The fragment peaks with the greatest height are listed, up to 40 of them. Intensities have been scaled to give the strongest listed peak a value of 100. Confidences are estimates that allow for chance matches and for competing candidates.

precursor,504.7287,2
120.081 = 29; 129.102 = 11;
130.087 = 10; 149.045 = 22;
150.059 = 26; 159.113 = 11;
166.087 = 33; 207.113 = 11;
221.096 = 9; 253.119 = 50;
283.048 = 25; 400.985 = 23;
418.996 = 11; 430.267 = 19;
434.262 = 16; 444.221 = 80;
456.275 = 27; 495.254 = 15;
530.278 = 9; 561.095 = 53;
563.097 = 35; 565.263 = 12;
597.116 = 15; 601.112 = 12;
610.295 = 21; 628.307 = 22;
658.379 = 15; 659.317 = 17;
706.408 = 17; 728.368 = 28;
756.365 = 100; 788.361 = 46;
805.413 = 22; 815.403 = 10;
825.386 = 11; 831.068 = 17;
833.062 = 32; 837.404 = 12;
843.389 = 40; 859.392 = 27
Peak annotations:
y1 +M	150.059
y2 +A	221.096
b5	530.278
b6 +E	659.317
b7 +E	788.361
b8 +A	859.392
Putative peptide: KQMAAEEAM
Estimated probability: 90%
Elemental formula: C40H69N11O15S2 | Theoretical neutral mass: 1007.4416 Da | From protein: Double-stranded RNA-specific adenosine deaminase (ADAR, P55265) | Location: 669-677 | Protein's organism: Homo sapiens | Stretches of unproven order: K1-A5
Probably co-isolated: RSAEPSQSF/2 at m/z 504.74, with y1 166.087, y2 253.119, b4 444.221, y5 565.263, b6 628.307, b7 756.365

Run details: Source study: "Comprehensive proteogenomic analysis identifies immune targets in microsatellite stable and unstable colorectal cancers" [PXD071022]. The sample material stems from Homo sapiens. Sample details: material: primary tumor tissue (colon); clinical group: gastrointestinal stromal tumor; extract: HLA class I peptides (W6/32 immunoprecipitation). Digestion protocol: none (no protease). Data acquired on Orbitrap Ascend.